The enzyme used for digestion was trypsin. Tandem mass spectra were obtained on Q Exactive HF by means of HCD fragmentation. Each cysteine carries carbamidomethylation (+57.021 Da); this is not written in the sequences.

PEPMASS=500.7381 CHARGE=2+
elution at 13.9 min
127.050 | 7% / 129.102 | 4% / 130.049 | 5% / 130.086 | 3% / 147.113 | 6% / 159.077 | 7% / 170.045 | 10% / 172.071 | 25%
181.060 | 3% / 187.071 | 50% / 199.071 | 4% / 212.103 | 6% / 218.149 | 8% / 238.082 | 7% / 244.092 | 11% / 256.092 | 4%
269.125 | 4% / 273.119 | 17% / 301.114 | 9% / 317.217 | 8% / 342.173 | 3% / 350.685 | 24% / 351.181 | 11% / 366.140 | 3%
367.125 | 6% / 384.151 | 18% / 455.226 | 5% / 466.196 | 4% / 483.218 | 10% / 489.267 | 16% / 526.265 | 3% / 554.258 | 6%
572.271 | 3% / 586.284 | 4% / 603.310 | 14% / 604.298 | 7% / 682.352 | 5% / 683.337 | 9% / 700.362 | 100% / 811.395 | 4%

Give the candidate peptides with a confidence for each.
GGGEPNGDVAK
Conf.: 99%

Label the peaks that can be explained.
- 147.11: y1
- 218.15: y2
- 317.22: y3
- 489.27: y5
- 603.31: y6
- 700.36: y7
- 350.69: y7^2
- 172.07: b3
- 301.11: b4
- 129.10: y1-H2O
- 130.09: y1-NH3
- 586.28: y6-NH3
- 682.35: y7-H2O
- 683.34: y7-NH3
- 342.17: y7-NH3^2
- 811.40: y8-H2O
- 273.12: a4
- 159.08: int(GE-CO)
- 187.07: int(GE)
- 212.10: int(PN)
- 244.09: int(GGE)
- 269.13: int(PNG)
- 384.15: int(PNGD)
- 483.22: int(PNGDV)
- 554.26: int(PNGDVA)

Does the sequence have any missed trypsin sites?
It has none.

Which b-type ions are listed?
b3 and b4.

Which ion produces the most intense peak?
Assignment for m/z 700.362: y7, i.e. the last 7 residues (PNGDVAK), charge 1+.

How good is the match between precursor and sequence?
Error in ppm: -0.5 (calculated m/z 500.7383).